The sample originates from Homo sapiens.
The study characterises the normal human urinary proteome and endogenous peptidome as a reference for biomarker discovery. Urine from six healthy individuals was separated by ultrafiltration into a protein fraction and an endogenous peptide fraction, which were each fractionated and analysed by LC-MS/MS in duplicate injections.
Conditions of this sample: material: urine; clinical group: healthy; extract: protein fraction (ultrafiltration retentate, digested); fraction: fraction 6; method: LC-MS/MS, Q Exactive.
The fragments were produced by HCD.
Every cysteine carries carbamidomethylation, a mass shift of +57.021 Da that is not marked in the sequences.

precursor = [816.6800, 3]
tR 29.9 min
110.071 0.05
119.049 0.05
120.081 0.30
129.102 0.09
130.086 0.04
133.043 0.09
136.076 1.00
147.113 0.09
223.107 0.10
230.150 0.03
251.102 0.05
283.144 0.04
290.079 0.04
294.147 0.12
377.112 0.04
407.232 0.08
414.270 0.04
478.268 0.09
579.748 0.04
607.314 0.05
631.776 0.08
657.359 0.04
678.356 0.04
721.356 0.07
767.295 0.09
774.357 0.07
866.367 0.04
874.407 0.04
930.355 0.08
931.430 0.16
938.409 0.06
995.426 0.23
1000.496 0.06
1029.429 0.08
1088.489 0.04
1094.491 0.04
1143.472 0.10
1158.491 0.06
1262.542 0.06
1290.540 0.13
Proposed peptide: YSSEYHYVGGFYGGCNEALM(+15.99)K
ID confidence: 99%
Mods: oxidation on M20
Molecular formula: C109H150N26O35S2
Calculated monoisotopic mass: 2447.0198 Da
Mass error: -0.7 ppm
Intensity explained: 88%
Species: Homo sapiens
Observed mass: 2447.018 Da
Assigned peaks:
- 136.076: immonium Y
- 120.081: immonium F
- 995.426: y9
- 931.430: y9-CH4SO
- 1290.540: b11
- 294.147: y2
- 223.107: a2
- 1143.472: b10
- 147.113: y1
- 478.268: y4
- 767.295: b6
- 129.102: y1-H2O
- 133.043: immonium C(cam)
- 930.355: b7
- 1029.429: b8
- 407.232: y3
- 721.356: y6
- 938.409: y8
- 1158.491: y10
- 1262.542: a11
- 110.071: immonium H
- 251.102: b2
- 607.314: y5
- 130.086: y1-NH3
- 874.407: y8-CH4SO
- 414.270: y4-CH4SO
- 579.748: y10 2+
- 1094.491: y10-CH4SO
- 657.359: y6-CH4SO
- 230.150: y2-CH4SO